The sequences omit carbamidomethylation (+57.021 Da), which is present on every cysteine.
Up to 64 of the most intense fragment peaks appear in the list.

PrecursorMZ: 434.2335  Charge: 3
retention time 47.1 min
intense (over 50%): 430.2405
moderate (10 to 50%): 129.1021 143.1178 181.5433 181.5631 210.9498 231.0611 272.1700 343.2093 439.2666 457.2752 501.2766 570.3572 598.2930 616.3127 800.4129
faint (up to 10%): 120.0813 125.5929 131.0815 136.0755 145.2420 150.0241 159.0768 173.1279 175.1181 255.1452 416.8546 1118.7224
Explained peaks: 175.1181: y1 +R; 272.1700: y2 +P; 343.2093: y3 +A; 430.2405: y4 +S; 501.2766: y5 +A; 457.2752: b4; 570.3572: b5 +L; 800.4129: b7 +DD; 255.1452: y2-NH3; 598.2930: y6-H2O; 439.2666: b4-H2O; 131.0815: internal AS-CO; 159.0768: internal AS; 231.0611: internal DD
Best hit: KNITLDDASAPR
Confidence: almost certain
Other contenders: nothing close
Modifications: none
Formula: C54H93N17O20
Calculated monoisotopic mass: 1299.6783 Da
Error: +0.3 ppm
Cleavages seen: 7 of 11
Source protein: Cold shock domain-containing protein E1 (Csde1, Q91W50)
Residues: 758-769
Observed mass: 1299.679 Da
Residues whose order the peaks leave open: K1-T4

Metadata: The biological source of the sample is Mus musculus. Experimental condition: strain: immortalized bone-marrow-derived macrophages (iBMDM); material: cells; genotype: AOAH knockout; treatment: Pam3CSK4 priming then transfected Kdo2-lipid A (double stimulation); time: 6 h priming then 24 h transfection. Protease for the digest: trypsin. The fragmentation method was HCD, and the measurements were made on LTQ Orbitrap Elite.